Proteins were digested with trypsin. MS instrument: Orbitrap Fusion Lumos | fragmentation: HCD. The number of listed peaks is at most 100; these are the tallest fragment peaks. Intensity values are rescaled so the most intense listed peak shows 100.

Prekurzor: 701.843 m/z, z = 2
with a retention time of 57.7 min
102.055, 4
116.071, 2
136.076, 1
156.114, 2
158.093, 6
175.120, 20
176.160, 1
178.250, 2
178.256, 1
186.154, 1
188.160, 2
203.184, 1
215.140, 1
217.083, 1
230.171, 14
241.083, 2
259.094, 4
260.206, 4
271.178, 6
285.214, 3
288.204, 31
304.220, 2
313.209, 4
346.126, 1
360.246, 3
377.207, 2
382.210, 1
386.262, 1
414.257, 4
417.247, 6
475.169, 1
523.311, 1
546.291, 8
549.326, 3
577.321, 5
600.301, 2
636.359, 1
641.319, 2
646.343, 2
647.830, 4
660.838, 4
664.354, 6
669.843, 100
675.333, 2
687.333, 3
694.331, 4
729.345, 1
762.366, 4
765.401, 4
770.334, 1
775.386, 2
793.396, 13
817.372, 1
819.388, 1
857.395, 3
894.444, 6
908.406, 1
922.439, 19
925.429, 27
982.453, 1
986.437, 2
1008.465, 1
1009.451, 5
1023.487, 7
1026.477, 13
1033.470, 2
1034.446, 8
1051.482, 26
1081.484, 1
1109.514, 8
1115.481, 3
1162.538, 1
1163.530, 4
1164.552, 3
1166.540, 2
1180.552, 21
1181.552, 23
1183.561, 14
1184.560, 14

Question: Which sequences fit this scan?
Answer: [TMT6plex]-M[Oxidation]TYSEEEIR
Conf.: almost certain

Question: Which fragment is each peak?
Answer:
ion	m/z
immonium E	102.06
immonium Y	136.08
y1-NH3	158.09
y1	175.12
tag ion	230.17
y2-NH3	271.18
y2	288.20
int SEE	346.13
b1	377.21
b2-CH4SO	414.26
y3	417.25
int SEEE	475.17
y4	546.29
b3-CH4SO	577.32
b3	641.32
b4-CH4SO	664.35
p-CH4SO(2+)	669.84
y5	675.33
y6	762.37
b5-CH4SO	793.40
b5	857.40
y7-NH3	908.41
b6-CH4SO	922.44
y7	925.43
b6	986.44
y8-H2O	1008.47
y8-NH3	1009.45
y8	1026.48
b7-CH4SO	1051.48
b7	1115.48

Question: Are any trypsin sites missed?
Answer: Count: 0.

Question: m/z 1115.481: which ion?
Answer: m/z 1115.481 is assigned as b7, that is, the first 7 residues (MTYSEEE), charge 1+.